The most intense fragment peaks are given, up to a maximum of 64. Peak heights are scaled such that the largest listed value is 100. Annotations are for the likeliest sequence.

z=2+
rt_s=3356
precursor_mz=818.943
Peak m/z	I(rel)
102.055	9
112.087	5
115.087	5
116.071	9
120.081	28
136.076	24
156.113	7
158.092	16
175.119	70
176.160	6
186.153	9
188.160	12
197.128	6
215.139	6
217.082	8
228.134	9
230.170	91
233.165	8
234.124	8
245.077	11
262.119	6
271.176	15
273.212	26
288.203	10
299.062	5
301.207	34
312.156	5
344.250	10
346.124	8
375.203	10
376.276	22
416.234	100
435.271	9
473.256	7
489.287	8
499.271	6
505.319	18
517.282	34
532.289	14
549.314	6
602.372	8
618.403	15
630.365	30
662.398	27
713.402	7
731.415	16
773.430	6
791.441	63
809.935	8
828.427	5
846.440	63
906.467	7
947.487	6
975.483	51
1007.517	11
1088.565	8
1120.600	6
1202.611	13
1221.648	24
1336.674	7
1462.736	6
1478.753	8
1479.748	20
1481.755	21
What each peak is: y(1) +R = 175.12, y(2) +L = 288.20, y(3) +F = 435.27, y(4) +N = 549.31, y(5) +I = 662.40, y(6) +E = 791.44, y(7) +D = 906.47, y(8) +T = 1007.52, y(9) +L = 1120.60, y(10) +T = 1221.65, y(11) +D = 1336.67, b(1) +(tmt)-A = 301.21, b(2) +D = 416.23, b(3) +T = 517.28, b(4) +L = 630.37, b(5) +T = 731.42, b(6) +D = 846.44, b(7) +E = 975.48, b(8) +I = 1088.57, b(9) +N = 1202.61, y(1)-NH3 = 158.09, y(2)-NH3 = 271.18, y(4)-NH3 = 532.29, y(6)-H2O = 773.43, b(3)-H2O = 499.27, b(5)-H2O = 713.40, b(6)-H2O = 828.43, a(1) = 273.21, a(3) = 489.29, a(4) = 602.37, a(7) = 947.49, precursor-H2O 2+ = 809.94, int(TL-H2O) = 197.13, int(TL) = 215.14, int(DT) = 217.08, int(IN) = 228.13, int(NF-CO) = 234.12, int(DE) = 245.08, int(NF) = 262.12, int(TDE) = 346.12, int(INF) = 375.20, imm. E = 102.06, imm. R-NH3 = 112.09, imm. F = 120.08, tag ion = 230.17
Proposed peptide: (tmt)-ADTLTDEINFLR (very high)
PTMs: a TMT 6/10/11-plex tag on the N-terminus | Formula: C69[13C]4H118N17[15N]O24 | Calculated monoisotopic mass: 1635.8671 Da | Backbone bonds with an ion: 11 of 11

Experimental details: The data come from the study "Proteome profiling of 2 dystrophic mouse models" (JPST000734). Species sampled: Mus musculus. Conditions of this sample: strain: C57BL/6 background; material: tibialis anterior muscle; health: mixed: healthy and Duchenne muscular dystrophy models; time: 80 weeks of age; multiplexed genotypes: wild type, mdx, mdx52 (3 mice each); fraction: IEF fraction 15. Digestion: trypsin. Peptides were fragmented with HCD and the spectra were recorded on Q Exactive.